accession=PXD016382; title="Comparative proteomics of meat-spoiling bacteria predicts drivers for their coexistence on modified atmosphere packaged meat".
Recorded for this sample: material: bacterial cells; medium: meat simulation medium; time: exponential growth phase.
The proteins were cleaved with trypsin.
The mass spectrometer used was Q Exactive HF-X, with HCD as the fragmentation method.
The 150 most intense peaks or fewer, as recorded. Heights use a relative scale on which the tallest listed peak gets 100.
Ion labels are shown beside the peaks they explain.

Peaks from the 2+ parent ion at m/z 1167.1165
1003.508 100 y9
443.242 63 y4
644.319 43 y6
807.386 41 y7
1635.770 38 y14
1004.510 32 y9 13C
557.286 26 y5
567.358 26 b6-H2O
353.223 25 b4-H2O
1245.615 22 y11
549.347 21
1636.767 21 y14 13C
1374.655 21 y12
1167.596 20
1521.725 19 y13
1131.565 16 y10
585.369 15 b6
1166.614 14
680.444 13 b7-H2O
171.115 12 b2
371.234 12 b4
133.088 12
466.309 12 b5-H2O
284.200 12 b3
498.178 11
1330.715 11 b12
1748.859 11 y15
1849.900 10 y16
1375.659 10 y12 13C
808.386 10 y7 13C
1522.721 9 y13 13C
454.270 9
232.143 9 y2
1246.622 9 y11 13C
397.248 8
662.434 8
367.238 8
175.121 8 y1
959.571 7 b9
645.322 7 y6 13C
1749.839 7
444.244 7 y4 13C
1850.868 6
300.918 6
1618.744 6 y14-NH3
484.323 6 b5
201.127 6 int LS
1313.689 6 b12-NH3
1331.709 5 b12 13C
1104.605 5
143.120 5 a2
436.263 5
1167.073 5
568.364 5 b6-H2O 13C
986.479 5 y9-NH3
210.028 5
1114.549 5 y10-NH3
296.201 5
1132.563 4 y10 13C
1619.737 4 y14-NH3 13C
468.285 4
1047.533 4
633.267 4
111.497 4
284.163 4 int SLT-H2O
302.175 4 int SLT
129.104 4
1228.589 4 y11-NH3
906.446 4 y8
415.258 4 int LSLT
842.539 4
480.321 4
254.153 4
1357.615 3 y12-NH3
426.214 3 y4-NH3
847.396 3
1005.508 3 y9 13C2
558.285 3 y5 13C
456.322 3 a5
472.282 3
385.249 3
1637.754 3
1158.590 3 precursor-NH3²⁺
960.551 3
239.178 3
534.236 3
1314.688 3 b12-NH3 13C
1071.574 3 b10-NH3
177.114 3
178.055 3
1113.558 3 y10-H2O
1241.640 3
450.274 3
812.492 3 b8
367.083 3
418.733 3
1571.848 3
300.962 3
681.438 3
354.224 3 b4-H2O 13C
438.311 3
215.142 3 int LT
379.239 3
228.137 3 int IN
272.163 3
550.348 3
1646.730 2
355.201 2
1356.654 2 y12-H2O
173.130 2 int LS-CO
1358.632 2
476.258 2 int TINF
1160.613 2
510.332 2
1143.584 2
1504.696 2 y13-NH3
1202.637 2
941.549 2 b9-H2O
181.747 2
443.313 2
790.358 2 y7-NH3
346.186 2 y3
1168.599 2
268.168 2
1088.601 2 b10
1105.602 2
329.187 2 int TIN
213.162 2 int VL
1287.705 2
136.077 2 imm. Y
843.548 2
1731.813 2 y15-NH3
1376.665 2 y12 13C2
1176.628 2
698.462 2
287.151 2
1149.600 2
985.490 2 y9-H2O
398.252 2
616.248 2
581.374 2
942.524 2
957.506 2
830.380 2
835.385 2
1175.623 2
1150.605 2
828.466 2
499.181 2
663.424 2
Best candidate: AVLSLTINFENQPVYSNPNGR (confidence 99%)
Calculated mass: 2332.1812 Da
Share of listed intensity explained: 73%
From protein: ArgE/DapE family deacylase (KII88_01210, A0AB35FXL8)
Position in protein: 316-336
Protein's organism: Leuconostoc gelidum